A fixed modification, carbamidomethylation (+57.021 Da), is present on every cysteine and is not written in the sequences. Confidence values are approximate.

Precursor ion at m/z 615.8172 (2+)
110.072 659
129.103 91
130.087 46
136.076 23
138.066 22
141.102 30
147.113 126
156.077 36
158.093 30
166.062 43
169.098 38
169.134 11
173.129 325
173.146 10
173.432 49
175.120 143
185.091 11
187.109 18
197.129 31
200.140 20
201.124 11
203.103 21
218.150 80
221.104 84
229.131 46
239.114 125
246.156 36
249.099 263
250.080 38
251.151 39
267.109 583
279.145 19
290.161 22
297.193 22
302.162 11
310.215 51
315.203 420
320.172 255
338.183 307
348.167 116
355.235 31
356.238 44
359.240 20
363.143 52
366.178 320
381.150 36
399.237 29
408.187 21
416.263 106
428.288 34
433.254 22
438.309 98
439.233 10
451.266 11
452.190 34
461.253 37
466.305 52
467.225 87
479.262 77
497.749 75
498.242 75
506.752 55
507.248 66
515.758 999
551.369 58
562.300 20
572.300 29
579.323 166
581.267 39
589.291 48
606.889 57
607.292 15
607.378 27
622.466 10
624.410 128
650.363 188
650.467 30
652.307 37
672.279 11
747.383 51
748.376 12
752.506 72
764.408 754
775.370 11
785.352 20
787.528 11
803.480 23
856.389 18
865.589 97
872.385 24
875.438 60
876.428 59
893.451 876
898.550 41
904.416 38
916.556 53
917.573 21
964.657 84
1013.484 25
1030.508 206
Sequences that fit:
1. SIHENAYGLAR (very high, 99%)
PTMs: none
Chemical formula: C53H83N17O17
Precursor mass error: +3.7 ppm
Intensity explained: 68%
Cleavages seen: 10 of 10
Precursor neutral mass: 1229.620 Da
Cleavage: one end was not made by the enzyme
Identified fragments:
110.072,imm H
136.076,imm Y
158.093,y1-NH3
173.129,a2
175.120,y1
201.124,b2
229.131,y2-NH3
239.114,int HE-CO
246.156,y2
249.099,int HE-H2O
251.151,int IH
267.109,int HE
320.172,b3-H2O
338.183,b3
359.240,y3
363.143,int HEN-H2O
381.150,int HEN
399.237,y4-NH3
408.187,b7++
416.263,y4
439.233,a4
452.190,int HENA
467.225,b4
506.752,y9-H2O++
507.248,y9-NH3++
515.758,y9++
562.300,y5-NH3
572.300,y10++
579.323,y5
581.267,b5
650.363,y6
652.307,b6
747.383,y7-NH3
764.408,y7
872.385,b8
875.438,y8-H2O
876.428,y8-NH3
893.451,y8
1013.484,y9-NH3
1030.508,y9

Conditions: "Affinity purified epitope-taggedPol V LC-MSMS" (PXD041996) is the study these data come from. The sample under study is from Arabidopsis thaliana. Sample details: strain: T87 cell line; material: cultured cells; genotype: stably expressing 3xFLAG-10xHis-NRPE1 and GFP; extract: anti-FLAG affinity purified Pol V complex; medium: JPL3 medium. Enzyme used for proteolysis: trypsin. Instrument: Q Exactive, HCD.